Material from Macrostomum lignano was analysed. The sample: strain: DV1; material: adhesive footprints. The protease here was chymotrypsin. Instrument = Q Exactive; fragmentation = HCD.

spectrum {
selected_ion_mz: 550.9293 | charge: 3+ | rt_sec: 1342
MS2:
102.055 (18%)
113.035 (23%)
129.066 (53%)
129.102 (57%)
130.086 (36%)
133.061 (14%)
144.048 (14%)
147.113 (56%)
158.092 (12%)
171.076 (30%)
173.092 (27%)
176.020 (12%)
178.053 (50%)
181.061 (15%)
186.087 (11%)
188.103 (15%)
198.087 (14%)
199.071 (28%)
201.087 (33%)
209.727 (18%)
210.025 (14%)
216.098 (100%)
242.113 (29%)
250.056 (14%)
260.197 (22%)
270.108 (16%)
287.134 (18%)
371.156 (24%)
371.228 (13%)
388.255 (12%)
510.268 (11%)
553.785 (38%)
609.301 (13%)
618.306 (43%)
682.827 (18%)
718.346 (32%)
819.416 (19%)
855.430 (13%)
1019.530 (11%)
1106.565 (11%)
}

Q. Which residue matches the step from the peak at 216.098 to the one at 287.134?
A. A gap of 71.036 fits alanine (A), residue mass 71.037.

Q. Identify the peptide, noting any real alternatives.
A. TNAEESSIC[+57.0215]RDQLK
Confidence: confident, 99%

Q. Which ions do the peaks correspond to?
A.
b2+	216.098
y1-H2O+	129.102
y1+	147.113
y10++	618.306
y9++	553.785
y1-NH3+	130.086
AE internal	201.087
y12++	718.346
b2-NH3+	199.071
AE-CO internal	173.092
y2+	260.197
y6+	819.416
y11++	682.827
E immonium	102.055
b3+	287.134
b3-NH3+	270.108
a2+	188.103
b2-H2O+	198.087
y3-NH3+	371.228
y10-H2O++	609.301
y3+	388.255
NA-CO internal	158.092
y8++	510.268
y8+	1019.530
y9+	1106.565
NA internal	186.087